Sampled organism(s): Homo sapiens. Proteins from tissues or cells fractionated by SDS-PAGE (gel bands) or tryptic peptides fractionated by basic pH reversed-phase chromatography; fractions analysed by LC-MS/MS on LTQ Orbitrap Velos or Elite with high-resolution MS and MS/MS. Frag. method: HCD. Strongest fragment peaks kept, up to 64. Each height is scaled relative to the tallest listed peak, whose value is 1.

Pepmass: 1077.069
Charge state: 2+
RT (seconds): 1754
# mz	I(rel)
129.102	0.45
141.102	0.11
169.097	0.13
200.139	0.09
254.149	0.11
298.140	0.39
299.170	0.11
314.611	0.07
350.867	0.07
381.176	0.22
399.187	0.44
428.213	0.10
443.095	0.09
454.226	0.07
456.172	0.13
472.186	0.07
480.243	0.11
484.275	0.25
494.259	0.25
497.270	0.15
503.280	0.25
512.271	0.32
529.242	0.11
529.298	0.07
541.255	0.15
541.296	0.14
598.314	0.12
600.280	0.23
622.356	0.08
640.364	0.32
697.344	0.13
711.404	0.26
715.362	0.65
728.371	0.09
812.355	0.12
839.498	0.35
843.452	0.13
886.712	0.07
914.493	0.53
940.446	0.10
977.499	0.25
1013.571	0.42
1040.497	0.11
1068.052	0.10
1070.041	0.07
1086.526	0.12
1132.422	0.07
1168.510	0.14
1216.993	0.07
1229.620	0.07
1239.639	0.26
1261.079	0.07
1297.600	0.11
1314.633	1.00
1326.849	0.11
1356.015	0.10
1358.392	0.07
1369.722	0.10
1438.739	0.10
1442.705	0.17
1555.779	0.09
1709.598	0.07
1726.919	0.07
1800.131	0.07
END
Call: AKPAETLKPMGN[Deamidated]AKPDENLK [almost certain]
Chemical formula: C93H157N25O31S
Intensity explained: 62%
Protein: Myosin light chain kinase, smooth muscle (MYLK, Q15746)
Taxon: Homo sapiens
Order not fixed by the main ion series: A1-K2, P3-E5, P9-N12, P15-D16, E17-K20
Ion assignments:
129.102,y1-H2O
141.102,int PA-CO
169.097,int PA
200.139,b2
298.140,int PAE
399.187,int PAET
456.172,int PDEN
472.186,int PMGN[Deamidated]A
480.243,b5-NH3
497.270,b5
503.280,y4
512.271,int PAETL
598.314,b6
600.280,int PMGN[Deamidated]AK
640.364,int PAETLK
697.344,y6-H2O
711.404,b7
715.362,y6
839.498,b8
843.452,y7
914.493,y8
977.499,y18²⁺
1068.052,precursor-H2O²⁺
1239.639,b12
1297.600,y12-NH3
1314.633,y12